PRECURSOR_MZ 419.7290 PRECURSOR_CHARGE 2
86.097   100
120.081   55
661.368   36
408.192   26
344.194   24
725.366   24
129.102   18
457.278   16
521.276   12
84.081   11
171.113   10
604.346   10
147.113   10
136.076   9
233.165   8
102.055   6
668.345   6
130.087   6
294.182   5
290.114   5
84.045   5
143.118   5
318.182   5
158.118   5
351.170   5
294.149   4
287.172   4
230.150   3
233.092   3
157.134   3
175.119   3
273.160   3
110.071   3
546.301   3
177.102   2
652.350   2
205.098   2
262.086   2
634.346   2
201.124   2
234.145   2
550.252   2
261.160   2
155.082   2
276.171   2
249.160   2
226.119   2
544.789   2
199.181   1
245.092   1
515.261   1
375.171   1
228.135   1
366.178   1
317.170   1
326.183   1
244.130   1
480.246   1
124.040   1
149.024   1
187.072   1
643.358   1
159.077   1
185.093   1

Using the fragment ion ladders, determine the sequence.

The uncharged mass of the precursor at m/z 419.7290 (2+) is 837.443 Da.

Here is the y series, read from the C-terminus and starting from water plus a proton (19.018):
y1 147.113: +128.095 = K
y2 294.149: +147.036 = M(+15.99)
y3 351.170: +57.021 = G
y4 408.192: +57.022 = G
y5 521.276: +113.084 = L/I
y6 668.345: +147.069 = F
y7 725.366: +57.021 = G
Final y -> MH+: 113.08 = L/I

b series, reading in from the N-terminus, initial value a proton (1.007):
b2 171.113: +170.106 = a gap (could be A + V, or G + L/I, in either order)
b3 318.182: +147.069 = F

The spectrum matches IGFIGGM(ox)K, whose calculated mass is 837.442 Da. Caveat: nothing in these steps tells L from I.

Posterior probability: 99%
Interpreted peaks:
147.113	y1+
294.149	y2+
351.170	y3+
408.192	y4+
521.276	y5+
668.345	y6+
725.366	y7+
171.113	b2+
318.182	b3+
129.102	y1-H2O+
130.087	y1-NH3+
230.150	y2-CH4SO+
287.172	y3-CH4SO+
344.194	y4-CH4SO+
457.278	y5-CH4SO+
604.346	y6-CH4SO+
661.368	y7-CH4SO+
143.118	a2+
177.102	internal GF-CO
205.098	internal GF
228.135	internal IGG
233.165	internal FI-CO
261.160	internal FI
262.086	internal GGM(ox)
375.171	internal IGGM(ox)
84.081	imm(K-NH3)
86.097	imm(L/I)
120.081	imm(F)